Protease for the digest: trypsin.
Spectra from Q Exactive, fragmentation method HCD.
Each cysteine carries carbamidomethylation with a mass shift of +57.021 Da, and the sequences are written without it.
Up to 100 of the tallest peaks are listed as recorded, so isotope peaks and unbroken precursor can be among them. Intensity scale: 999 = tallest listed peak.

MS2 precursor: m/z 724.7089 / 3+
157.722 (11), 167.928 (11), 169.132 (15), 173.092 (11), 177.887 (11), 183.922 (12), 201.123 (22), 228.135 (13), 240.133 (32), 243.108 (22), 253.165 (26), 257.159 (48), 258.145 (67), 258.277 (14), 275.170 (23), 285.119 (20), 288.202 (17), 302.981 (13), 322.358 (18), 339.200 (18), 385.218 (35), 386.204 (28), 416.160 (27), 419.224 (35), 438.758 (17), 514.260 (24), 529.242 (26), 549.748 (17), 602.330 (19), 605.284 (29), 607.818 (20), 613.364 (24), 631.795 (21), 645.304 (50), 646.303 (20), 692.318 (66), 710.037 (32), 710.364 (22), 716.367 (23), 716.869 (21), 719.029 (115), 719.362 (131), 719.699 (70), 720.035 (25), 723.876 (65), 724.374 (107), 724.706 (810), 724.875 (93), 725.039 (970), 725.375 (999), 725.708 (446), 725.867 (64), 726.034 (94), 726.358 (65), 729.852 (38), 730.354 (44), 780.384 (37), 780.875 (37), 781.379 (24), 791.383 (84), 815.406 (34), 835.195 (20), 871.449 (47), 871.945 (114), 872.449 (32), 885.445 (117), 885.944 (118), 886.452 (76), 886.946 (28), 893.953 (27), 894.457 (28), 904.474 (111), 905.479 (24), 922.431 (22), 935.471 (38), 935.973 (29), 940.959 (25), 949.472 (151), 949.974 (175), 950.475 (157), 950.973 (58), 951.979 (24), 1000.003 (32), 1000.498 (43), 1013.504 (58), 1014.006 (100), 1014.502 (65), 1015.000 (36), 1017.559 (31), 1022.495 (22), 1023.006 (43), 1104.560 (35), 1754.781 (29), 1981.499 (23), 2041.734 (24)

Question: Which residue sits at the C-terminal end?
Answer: K (lysine).

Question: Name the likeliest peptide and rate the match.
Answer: IRDEMVATEQERTPLQQK
Confidence: 99%

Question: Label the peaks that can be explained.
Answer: y2 (275.170), y5 (613.364), b3 (385.218), b4 (514.260), b5 (645.304), b7 (815.406), b12++ (729.852), b13++ (780.384), b15++ (885.445), b16++ (949.472), b17++ (1013.504), y2-H2O (257.159), y2-NH3 (258.145), y3-NH3 (386.204), b2-NH3 (253.165), b6-H2O (726.358), b16-NH3++ (940.959), precursor-NH3+++ (719.029), precursor+++ (724.706), internal PLQ (339.200), b5 13C (646.303), precursor-NH3+++ 13C (719.362), precursor-NH3+++ 13C2 (719.699), precursor-NH3+++ 13C3 (720.035), precursor+++ 13C (725.039), precursor+++ 13C2 (725.375), precursor+++ 13C3 (725.708), b12++ 13C (730.354), b15++ 13C (885.944), b15++ 13C2 (886.452), b15++ 13C3 (886.946), b16++ 13C (949.974), b16++ 13C2 (950.475), b16++ 13C3 (950.973), b17++ 13C (1014.006), b17++ 13C2 (1014.502), b17++ 13C3 (1015.000)

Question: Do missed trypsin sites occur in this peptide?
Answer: Cleavage did not occur after R2 and R12; the total is 2.

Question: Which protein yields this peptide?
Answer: Sarcoplasmic/endoplasmic reticulum calcium ATPase 2 (Atp2a2, O55143), residues 235 to 252.